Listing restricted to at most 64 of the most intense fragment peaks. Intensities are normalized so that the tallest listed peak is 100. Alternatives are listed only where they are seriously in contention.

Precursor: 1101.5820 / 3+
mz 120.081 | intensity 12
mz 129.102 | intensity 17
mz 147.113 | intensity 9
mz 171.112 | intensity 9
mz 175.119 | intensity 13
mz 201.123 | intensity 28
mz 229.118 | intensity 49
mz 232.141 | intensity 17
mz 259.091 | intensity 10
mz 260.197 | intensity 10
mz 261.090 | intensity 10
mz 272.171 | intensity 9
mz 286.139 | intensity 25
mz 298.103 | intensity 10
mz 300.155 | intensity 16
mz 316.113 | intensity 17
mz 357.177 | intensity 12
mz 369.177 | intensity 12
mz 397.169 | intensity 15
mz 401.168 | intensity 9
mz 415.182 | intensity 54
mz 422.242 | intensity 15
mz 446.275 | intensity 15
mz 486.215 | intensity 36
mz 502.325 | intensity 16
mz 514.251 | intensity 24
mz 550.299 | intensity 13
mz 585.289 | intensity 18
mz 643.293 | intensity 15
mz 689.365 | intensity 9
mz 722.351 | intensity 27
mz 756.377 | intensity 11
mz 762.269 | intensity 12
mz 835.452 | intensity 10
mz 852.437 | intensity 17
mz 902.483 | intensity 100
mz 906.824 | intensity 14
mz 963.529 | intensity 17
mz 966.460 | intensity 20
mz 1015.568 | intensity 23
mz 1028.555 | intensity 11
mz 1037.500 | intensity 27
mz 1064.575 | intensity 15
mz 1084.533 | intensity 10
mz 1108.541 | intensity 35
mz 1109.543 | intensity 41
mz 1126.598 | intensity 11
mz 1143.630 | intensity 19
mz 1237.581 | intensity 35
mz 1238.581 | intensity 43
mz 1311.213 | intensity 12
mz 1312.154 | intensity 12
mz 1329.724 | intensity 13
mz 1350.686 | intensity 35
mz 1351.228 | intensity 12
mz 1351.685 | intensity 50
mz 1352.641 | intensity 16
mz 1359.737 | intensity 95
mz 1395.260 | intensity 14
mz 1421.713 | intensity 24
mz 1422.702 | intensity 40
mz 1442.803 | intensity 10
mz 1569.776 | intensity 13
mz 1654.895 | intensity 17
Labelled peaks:
147.113  y_1
260.197  y_2
502.325  y_4
902.483  y_8
1015.568  y_9
1143.630  y_10
1329.724  y_12
1442.803  y_13
1654.895  y_15
1311.213  y_24++
1359.737  y_25++
1395.260  y_26++
229.118  b_2
300.155  b_3
415.182  b_4
514.251  b_5
585.289  b_6
129.102  y_1-H2O
1126.598  y_10-NH3
1351.228  y_25-NH3++
397.169  b_4-H2O
201.123  a_2
171.112  internal-VA
286.139  internal-ADV
298.103  internal-EAD-H2O
316.113  internal-EAD
357.177  internal-ADVA
401.168  internal-PSTD
422.242  internal-PPQV
550.299  internal-PPQVQ
643.293  internal-PSTDLE
First choice: VEADVAPPQVQGDLKTPDLSVQLPSTDLELK (favoured, 75%)

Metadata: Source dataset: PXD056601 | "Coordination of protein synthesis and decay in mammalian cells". The material is from Mus musculus. The study asks how changes in global protein synthesis rates alter protein degradation and dilution rates in mammalian cells. It combines live-cell imaging and modelling with label-free proteomics of mouse fibroblasts (NIH/3T3) and mouse embryonic stem cells (CGR8) treated with cycloheximide or DMSO vehicle. The peptides result from digestion with trypsin. Spectra were acquired by HCD fragmentation; the instrument was Orbitrap Exploris 480.